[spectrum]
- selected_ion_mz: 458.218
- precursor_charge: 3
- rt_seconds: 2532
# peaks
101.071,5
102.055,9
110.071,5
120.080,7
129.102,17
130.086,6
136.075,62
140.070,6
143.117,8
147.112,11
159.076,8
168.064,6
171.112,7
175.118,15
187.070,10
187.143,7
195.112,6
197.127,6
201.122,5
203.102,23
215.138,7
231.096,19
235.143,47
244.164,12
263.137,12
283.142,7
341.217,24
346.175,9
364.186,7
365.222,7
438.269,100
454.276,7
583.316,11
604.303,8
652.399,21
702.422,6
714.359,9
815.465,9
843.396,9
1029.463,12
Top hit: TEIGEEMEAHVK (prob. 99%)
PTMs: none; Theoretical neutral mass: 1371.6340 Da; Bond coverage: 7 of 11; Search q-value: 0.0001; Organism: Vibrio cholerae; Stretches of unproven order: T1-E2, G4-E5, A9-V11
Fragment annotation: 102.055 -> imm(E) | 110.071 -> imm(H) | 129.102 -> y1-18 | 130.086 -> y1-17 | 147.112 -> y1 | 203.102 -> a2 | 231.096 -> b2 | 454.276 -> y4 | 583.316 -> y5 | 714.359 -> y6 | 843.396 -> y7 | 1029.463 -> y9

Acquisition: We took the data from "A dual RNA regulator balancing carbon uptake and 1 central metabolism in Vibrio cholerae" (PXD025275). Organism(s): Vibrio cholerae O1 biovar El Tor str. N16961. Sample conditions: material: cell lysate immunoprecipitate; genotype: wild type with SPA-tagged vcdP over-expression plasmid; treatment: anti-FLAG pull-down; medium: LB; time: mid-log phase. enzyme=trypsin. Setup: Q Exactive Plus, HCD.